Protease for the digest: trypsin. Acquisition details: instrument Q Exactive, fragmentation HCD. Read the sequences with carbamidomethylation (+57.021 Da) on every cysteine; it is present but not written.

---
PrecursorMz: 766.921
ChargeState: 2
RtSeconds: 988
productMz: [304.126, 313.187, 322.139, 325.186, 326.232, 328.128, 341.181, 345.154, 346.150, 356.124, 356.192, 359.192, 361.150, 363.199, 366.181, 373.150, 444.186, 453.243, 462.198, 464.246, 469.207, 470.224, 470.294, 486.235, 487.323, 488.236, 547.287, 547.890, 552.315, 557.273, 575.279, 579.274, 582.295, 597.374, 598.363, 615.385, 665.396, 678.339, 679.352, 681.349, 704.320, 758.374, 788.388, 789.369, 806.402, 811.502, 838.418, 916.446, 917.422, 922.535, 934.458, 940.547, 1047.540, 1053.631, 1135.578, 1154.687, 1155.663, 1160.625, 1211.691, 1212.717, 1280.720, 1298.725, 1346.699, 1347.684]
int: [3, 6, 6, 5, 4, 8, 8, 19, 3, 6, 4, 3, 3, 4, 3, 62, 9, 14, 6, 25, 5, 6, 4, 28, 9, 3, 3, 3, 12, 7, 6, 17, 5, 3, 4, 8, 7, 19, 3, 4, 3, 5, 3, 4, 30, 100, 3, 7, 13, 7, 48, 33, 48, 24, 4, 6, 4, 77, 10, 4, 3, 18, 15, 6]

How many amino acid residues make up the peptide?
14 residues long.

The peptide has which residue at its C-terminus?
The residue is lysine (K).

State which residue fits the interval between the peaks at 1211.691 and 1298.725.
The separation is 87.034, consistent with serine (S) at residue mass 87.032.

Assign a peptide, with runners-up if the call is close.
  SFSGTLEPVQQVLK [secure]

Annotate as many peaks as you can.
304.126	b3-H2O
322.139	b3
325.186	PVQ internal
356.192	VQQ internal
359.192	SGTL internal
361.150	b4-H2O
453.243	PVQQ internal
462.198	b5-H2O
470.294	y4-NH3
487.323	y4
552.315	PVQQV internal
575.279	b6-H2O
598.363	y5-NH3
615.385	y5
665.396	PVQQVL internal
704.320	b7-H2O
811.502	y7
922.535	y8-H2O
940.547	y8
1053.631	y9
1154.687	y10
1211.691	y11
1280.720	y12-H2O
1298.725	y12

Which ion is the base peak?
The peak at m/z 811.502 is assigned to y7, which represents the last 7 residues (PVQQVLK), charge 1+.

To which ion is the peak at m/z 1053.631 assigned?
At m/z 1053.631 the ion is y9, which denotes the last 9 residues (LEPVQQVLK), charge 1+.

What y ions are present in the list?
y4, y5, y7, y8, y9, y10, y11 and y12.